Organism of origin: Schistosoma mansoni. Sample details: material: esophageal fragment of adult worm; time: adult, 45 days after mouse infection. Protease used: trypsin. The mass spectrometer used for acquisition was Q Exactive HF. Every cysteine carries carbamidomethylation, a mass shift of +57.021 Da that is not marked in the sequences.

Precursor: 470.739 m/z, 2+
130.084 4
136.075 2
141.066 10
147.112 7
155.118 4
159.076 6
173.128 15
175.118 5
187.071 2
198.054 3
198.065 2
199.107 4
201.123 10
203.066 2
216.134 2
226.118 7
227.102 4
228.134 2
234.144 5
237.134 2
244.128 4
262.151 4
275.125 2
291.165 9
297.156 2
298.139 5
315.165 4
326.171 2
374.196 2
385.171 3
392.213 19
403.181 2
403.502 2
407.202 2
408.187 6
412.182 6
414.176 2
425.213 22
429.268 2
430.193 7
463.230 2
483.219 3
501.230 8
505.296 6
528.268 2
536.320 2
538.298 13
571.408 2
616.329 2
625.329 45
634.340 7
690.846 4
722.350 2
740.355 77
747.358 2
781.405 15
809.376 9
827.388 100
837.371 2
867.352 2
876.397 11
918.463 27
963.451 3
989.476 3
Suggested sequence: LSDSIYSR
Assignment confidence: secure, 99%
Also possible: -
PTMs: none
Molecular formula: C40H65N11O15
Explained intensity: 58%
Neutral mass: 939.463 Da
Assignments: 136.08 -> immonium Y; 173.13 -> a2; 175.12 -> y1; 201.12 -> b2; 203.07 -> internal SD; 262.15 -> y2; 298.14 -> b3-H2O; 385.17 -> b4-H2O; 403.18 -> b4; 407.20 -> y3-H2O; 408.19 -> y3-NH3; 425.21 -> y3; 538.30 -> y4; 625.33 -> y5; 722.35 -> y6-H2O; 740.36 -> y6; 809.38 -> y7-H2O; 827.39 -> y7
Further peaks fit a co-eluting peptide: ADDKAPEVHHFEITGSK (4+), giving 147.11 -> y1; 187.07 -> b2; 234.14 -> y2; 291.17 -> y3; 392.21 -> y4; 430.19 -> b4; 501.23 -> b5; 505.30 -> y5; 634.34 -> y6; 781.41 -> y7; 918.46 -> y8; 963.45 -> b9